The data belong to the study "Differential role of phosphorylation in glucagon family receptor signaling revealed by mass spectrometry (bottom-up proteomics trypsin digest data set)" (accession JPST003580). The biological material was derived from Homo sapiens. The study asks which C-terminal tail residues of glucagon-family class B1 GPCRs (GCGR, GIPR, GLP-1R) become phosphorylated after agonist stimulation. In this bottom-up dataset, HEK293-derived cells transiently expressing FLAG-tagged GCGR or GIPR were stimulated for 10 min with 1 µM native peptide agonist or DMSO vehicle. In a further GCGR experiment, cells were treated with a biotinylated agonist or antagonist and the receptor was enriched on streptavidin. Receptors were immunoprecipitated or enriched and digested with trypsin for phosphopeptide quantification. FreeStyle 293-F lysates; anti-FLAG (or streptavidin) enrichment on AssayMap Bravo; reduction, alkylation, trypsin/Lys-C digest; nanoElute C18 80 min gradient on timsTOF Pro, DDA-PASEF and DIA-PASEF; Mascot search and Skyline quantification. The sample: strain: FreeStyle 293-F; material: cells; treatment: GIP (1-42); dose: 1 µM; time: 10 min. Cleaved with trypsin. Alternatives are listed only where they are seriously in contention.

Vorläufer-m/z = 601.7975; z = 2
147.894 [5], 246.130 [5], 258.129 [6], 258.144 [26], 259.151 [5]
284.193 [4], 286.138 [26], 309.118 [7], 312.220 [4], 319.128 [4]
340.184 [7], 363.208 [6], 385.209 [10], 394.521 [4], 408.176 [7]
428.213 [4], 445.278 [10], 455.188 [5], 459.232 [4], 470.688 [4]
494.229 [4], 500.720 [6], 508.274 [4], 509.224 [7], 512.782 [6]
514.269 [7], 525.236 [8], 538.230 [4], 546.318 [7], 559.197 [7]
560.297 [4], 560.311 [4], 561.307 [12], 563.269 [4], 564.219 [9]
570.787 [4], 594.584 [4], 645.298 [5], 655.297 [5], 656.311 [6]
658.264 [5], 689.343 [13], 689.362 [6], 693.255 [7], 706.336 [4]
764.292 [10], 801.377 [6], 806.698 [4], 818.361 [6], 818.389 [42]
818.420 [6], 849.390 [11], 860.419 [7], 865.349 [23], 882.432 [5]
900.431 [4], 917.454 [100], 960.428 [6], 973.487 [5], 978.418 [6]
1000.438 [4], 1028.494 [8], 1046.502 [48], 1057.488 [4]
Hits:
1) (+57.02)-VEVEEDGQLK, 75%
Neutral mass: 1201.580 Da
Peak identities:
y4: 445.278
y5: 560.297
y6: 689.343
y7: 818.389
y8: 917.454
y8(2+): 459.232
y9: 1046.502
b2: 286.138
b3: 385.209
y7-17: 801.377
y8-17: 900.431
y9-18: 1028.494
a2: 258.144